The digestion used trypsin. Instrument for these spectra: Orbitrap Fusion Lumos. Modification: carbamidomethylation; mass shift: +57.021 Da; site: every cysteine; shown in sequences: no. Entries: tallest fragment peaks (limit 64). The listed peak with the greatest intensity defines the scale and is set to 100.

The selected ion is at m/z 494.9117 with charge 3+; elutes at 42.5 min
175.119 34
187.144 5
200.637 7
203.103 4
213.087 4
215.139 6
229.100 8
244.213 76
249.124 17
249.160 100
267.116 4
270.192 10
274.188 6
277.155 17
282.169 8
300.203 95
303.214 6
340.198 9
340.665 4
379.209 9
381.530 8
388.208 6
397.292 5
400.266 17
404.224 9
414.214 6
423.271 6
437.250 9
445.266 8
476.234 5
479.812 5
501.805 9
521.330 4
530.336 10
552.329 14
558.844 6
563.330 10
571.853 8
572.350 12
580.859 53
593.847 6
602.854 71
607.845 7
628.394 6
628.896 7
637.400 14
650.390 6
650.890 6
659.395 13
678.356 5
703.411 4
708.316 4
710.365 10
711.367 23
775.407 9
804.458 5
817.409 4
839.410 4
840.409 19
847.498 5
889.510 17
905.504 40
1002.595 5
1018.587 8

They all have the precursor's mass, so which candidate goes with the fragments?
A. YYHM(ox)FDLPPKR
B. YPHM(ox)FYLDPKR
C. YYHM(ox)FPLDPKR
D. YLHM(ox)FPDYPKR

D
b and y ions matched: 5 for A, 4 for B, 4 for C and 12 for D.

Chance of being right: 0.99
Fragment ions: y1 = 175.12, y3²⁺ = 200.64, a2 = 249.16, b2 = 277.16, y4²⁺ = 282.17, y2 = 303.21, y6²⁺ = 388.21, y3 = 400.27, b3 = 414.21, y4 = 563.33, y5 = 678.36, b5 = 708.32, y6 = 775.41